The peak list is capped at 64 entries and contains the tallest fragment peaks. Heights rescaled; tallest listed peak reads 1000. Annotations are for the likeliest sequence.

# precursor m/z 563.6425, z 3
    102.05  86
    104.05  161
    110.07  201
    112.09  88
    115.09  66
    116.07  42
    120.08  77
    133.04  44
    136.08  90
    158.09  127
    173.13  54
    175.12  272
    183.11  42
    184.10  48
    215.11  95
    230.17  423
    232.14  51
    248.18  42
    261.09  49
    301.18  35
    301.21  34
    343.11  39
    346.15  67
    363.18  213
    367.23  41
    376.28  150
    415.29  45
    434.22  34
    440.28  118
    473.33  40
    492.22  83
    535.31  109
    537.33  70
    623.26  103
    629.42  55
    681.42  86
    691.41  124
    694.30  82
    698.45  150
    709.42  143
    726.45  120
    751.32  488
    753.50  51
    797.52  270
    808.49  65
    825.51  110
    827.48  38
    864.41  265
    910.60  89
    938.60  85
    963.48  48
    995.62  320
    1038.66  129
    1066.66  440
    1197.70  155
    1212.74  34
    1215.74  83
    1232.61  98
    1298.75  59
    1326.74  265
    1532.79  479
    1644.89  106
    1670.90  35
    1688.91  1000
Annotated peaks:
175.12 y1+ +R
232.14 y2+ +G
363.18 y3+ +M
492.22 y4+ +E
623.26 y5+ +M
694.30 y6+ +A
751.32 y7+ +G
864.41 y8+ +L
963.48 y9+ +V
1232.61 y12+ +PAT
301.21 b1+ +(tmt)-A
726.45 b5+
825.51 b6+ +V
938.60 b7+ +L
995.62 b8+ +G
1066.66 b9+ +A
1197.70 b10+ +M
1326.74 b11+ +E
158.09 y1-NH3+
215.11 y2-NH3+
346.15 y3-NH3+
440.28 b2-NH3+
537.33 b3-NH3+
709.42 b5-NH3+
808.49 b6-NH3+
698.45 a5+
797.52 a6+
910.60 a7+
1038.66 a9+
1298.75 a11+
1688.91 precursor+
261.09 int(ME)
102.05 Imm-E
104.05 Imm-M
112.09 Imm-R-NH3
230.17 whole tag
Possible peptides:
* (tmt)-ARPATVLGAMEMGR, high, 99%
Intensity explained: 74% | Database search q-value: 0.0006 | Order not fixed by the main ion series: P3-T5

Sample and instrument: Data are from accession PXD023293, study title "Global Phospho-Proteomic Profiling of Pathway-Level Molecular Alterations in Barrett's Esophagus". The sample material stems from Homo sapiens. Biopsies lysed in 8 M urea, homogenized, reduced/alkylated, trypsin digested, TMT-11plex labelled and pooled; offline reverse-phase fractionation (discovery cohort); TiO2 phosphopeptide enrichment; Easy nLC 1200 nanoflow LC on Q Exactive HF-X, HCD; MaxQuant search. Conditions of this sample: material: esophageal biopsy; multiplexed: Barrett's esophagus, paired adjacent normal and non-Barrett's control biopsies. The enzyme used for digestion was trypsin. MS/MS acquired on Q Exactive HF-X. Note that fragments of known charge are reported as if singly charged.